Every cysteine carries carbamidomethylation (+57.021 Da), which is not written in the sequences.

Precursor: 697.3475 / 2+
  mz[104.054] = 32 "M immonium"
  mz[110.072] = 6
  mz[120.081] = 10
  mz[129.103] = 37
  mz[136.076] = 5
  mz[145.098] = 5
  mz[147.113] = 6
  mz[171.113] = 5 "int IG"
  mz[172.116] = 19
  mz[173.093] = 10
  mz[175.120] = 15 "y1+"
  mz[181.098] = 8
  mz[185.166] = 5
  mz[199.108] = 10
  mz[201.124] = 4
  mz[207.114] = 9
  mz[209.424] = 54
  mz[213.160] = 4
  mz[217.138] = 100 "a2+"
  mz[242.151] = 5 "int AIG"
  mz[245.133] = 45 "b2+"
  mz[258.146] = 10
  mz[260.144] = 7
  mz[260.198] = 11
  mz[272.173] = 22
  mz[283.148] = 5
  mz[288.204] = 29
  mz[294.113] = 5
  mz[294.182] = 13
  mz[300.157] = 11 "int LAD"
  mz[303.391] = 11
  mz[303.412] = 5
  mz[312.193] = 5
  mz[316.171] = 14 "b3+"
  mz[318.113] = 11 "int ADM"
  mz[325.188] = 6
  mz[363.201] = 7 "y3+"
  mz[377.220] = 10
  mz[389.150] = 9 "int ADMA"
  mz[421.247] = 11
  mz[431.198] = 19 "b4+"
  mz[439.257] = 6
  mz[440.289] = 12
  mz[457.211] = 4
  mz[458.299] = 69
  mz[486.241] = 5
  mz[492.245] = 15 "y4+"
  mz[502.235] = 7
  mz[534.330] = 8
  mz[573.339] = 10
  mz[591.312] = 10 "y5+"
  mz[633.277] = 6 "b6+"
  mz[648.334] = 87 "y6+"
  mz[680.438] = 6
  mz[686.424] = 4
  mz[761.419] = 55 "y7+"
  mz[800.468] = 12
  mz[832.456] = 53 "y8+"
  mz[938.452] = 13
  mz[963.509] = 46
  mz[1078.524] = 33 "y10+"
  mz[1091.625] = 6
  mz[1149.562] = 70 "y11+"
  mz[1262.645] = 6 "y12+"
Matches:
* MLADMAIGVETSR, 0.99
Molecular formula: C57H100N16O20S2
Intensity explained: 53%
Backbone bonds with an ion: 11 of 12
Protein match: Medium-chain specific acyl-CoA dehydrogenase, mitochondrial (Mcad, Q9VSA3)
Taxon: Drosophila melanogaster
Cleavage: one end was not made by the enzyme

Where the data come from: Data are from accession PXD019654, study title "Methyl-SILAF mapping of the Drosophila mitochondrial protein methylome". Sample: Drosophila melanogaster. Larvae grown on holidic food with light or isotope-labelled serine; total larval proteins reduced, alkylated, trypsin-digested, desalted on C18; LC-MS/MS on Q Exactive HF. The digest was prepared with trypsin. Dissociation method: HCD.